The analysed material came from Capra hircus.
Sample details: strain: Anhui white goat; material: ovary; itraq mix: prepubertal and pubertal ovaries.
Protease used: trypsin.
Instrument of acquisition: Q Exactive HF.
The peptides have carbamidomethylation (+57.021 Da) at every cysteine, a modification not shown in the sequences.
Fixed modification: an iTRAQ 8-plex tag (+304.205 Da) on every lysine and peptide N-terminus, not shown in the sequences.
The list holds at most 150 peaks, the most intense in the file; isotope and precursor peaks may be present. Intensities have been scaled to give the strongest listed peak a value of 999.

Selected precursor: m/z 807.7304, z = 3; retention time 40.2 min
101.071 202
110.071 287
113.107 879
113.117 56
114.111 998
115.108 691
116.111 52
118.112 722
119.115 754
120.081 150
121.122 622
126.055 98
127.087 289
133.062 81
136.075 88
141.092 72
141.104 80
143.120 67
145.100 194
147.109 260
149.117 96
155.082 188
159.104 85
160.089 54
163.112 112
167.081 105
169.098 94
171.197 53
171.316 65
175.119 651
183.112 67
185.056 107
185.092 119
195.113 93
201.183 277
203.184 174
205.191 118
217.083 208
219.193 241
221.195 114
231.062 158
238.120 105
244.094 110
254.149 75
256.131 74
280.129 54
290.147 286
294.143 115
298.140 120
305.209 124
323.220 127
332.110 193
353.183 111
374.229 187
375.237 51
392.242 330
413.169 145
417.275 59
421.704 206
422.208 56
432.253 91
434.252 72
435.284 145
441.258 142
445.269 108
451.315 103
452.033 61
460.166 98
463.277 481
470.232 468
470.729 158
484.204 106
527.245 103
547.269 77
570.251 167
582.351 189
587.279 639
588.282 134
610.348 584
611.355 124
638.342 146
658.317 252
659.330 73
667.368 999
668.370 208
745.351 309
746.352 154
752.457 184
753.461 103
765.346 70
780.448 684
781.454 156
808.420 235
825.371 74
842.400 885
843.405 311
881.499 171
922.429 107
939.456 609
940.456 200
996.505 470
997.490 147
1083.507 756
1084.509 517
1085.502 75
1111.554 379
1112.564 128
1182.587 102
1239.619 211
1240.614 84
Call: SAFGLTDDQVSGPPSAPAEDR [very high]
Chemical formula: C96[13C]7H161N28[15N]O38 | Error: -2.8 ppm | Bonds covered: 16 of 20 | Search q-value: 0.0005 | Protein match: Trafficking from ER to golgi regulator (TFG, A0A452E1E7) | Position in protein: 184-204 | Neutral mass: 2420.169 Da | Peptide ends: one end was not made by the enzyme | Residues the ladder does not order: S11-G12, P17-E19
Peak labels:
| m/z | ion |
|---|---|
| 101.071 | imm. Q |
| 113.107 | reporter |
| 113.117 | reporter |
| 114.111 | reporter |
| 115.108 | reporter |
| 116.111 | reporter |
| 118.112 | reporter |
| 119.115 | reporter |
| 121.122 | reporter |
| 127.087 | int. GP-CO |
| 141.104 | int. AP-CO |
| 155.082 | int. GP |
| 167.081 | int. PS-H2O |
| 169.098 | int. AP |
| 175.119 | y1 |
| 185.092 | int. PS |
| 195.113 | int. PP |
| 217.083 | int. TD |
| 231.062 | int. DD |
| 238.120 | int. PSA-H2O |
| 244.094 | int. DQ |
| 256.131 | int. PSA |
| 280.129 | int. PAE-H2O |
| 290.147 | y2 |
| 294.143 | y5^2+ |
| 298.140 | int. PAE |
| 332.110 | int. TDD |
| 353.183 | int. PPSA |
| 392.242 | b1 |
| 413.169 | int. PAED |
| 421.704 | y8^2+ |
| 422.208 | y8^2+ isotope |
| 435.284 | a2 |
| 445.269 | b2-H2O |
| 460.166 | int. TDDQ |
| 463.277 | b2 |
| 470.232 | y9^2+ |
| 570.251 | y5-NH3 |
| 582.351 | a3 |
| 587.279 | y5 |
| 588.282 | y5 isotope |
| 610.348 | b3 |
| 611.355 | b3 isotope |
| 658.317 | y6 |
| 667.368 | b4 |
| 668.370 | b4 isotope |
| 745.351 | y7 |
| 746.352 | y7 isotope |
| 752.457 | a5 |
| 753.461 | a5 isotope |
| 780.448 | b5 |
| 781.454 | b5 isotope |
| 825.371 | y8-NH3 |
| 842.400 | y8 |
| 843.405 | y8 isotope |
| 881.499 | b6 |
| 922.429 | y9-NH3 |
| 939.456 | y9 |
| 940.456 | y9 isotope |
| 1083.507 | y11 |
| 1084.509 | y11 isotope |
| 1111.554 | b8 |
| 1112.564 | b8 isotope |
| 1182.587 | y12 |
| 1239.619 | b9 |
| 1240.614 | b9 isotope |